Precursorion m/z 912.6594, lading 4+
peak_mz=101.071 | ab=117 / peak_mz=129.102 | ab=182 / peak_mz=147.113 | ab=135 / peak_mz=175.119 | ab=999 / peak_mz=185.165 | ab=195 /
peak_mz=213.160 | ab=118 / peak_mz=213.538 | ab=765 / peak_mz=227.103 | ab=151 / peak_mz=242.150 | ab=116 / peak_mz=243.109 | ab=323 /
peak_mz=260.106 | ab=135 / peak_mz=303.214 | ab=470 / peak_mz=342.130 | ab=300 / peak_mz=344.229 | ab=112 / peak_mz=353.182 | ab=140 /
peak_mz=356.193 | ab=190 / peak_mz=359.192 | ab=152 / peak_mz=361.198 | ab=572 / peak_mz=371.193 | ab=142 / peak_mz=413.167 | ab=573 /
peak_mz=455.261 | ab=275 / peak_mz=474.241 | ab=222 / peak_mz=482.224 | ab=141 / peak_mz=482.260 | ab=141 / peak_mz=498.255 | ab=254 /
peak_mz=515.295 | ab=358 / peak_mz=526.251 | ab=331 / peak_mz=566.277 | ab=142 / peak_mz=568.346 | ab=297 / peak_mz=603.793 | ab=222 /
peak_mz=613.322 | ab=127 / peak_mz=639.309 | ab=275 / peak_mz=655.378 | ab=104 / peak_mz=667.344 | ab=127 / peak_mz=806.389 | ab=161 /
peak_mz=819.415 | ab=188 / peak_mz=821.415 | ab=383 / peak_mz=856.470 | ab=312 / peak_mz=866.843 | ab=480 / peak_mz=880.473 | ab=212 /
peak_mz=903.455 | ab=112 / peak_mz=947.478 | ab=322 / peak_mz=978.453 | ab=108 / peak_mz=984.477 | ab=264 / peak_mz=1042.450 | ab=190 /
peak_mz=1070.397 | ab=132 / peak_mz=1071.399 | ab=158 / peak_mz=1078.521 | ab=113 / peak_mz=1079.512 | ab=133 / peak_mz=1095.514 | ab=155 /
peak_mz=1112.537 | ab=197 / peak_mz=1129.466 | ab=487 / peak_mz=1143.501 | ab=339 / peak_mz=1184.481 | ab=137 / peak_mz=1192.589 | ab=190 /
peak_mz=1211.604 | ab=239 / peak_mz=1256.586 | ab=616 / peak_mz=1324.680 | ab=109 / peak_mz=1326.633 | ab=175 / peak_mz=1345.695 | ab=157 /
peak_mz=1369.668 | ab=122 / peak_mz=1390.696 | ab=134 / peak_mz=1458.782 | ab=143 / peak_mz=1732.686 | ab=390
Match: M[Oxidation]LPHAPGVQMQAIPEDAIPEESGDEDEDDPDKR (very likely)
Modifications: oxidation on M1
Chemical formula: C151H235N41O60S2
Cleavages seen: 11 of 32
Protein: Histone deacetylase 1 (HDAC1, Q13547)
Organism: Homo sapiens
Precursor neutral mass: 3646.608 Da
Identified fragments: 175.119 is y1; 1256.586 is b24-18^2; 413.167 is internal-PEDA; 1129.466 is y20^2; 866.843 is y15^2; 303.214 is y2; 1732.686 is y15; 515.295 is y4; 526.251 is internal-PEDAI; 947.478 is b9; 342.130 is internal-PED; 639.309 is b12^2; 474.241 is b9^2; 603.793 is b11^2; 819.415 is b8; 566.277 is b5; 1390.696 is b13; 101.071 is immonium Q; 1078.521 is b10
Likely interfering peptide: VINQILTEMDGM[Oxidation]STKK, 2+, precursor 912.47. Ions: 147.113 is y1; 213.160 is b2; 455.261 is b4; 568.346 is b5; 667.344 is y6; 1042.450 is y9; 1143.501 is y10; 1369.668 is y12

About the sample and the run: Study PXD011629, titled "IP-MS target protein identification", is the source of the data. The sample: material: SDS-PAGE gel band of immunoprecipitate; treatment: immunoprecipitation with monoclonal antibody; extract: antibody pull-down, in-gel digest. The peptides result from digestion with trypsin. Fragmentation mode: HCD.